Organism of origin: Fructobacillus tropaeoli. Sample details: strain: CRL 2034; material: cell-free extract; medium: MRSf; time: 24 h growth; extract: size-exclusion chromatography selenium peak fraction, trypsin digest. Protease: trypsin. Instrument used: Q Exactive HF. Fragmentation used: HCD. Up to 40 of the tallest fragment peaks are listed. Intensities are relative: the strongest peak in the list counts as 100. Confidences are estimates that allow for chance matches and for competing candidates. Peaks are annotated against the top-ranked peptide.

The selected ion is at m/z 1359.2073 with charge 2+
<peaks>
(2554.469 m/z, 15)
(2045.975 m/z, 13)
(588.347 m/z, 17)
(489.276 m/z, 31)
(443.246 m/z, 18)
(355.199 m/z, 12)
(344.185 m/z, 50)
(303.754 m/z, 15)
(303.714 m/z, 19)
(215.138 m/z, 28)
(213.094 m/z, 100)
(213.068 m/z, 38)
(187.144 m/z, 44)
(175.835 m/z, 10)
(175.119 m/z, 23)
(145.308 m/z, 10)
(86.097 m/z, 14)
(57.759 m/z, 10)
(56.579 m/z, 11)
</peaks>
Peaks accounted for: 175.119 -> y1 +R, 489.276 -> y4 +NSI, 588.347 -> y5 +V, 215.138 -> b2 +TI, 344.185 -> b3 +E, 443.246 -> b4 +V, 187.144 -> a2, 86.097 -> immonium L/I
What it could be: {"TIEVSAYDVATAIQDPINEVVNSIR": "90%"}
Modified residues: none
Theoretical neutral mass: 2716.3919 Da
Mass error: +3.0 ppm
Matched intensity: 47%
Backbone bonds with an ion: 6 of 24
Organism: Fructobacillus tropaeoli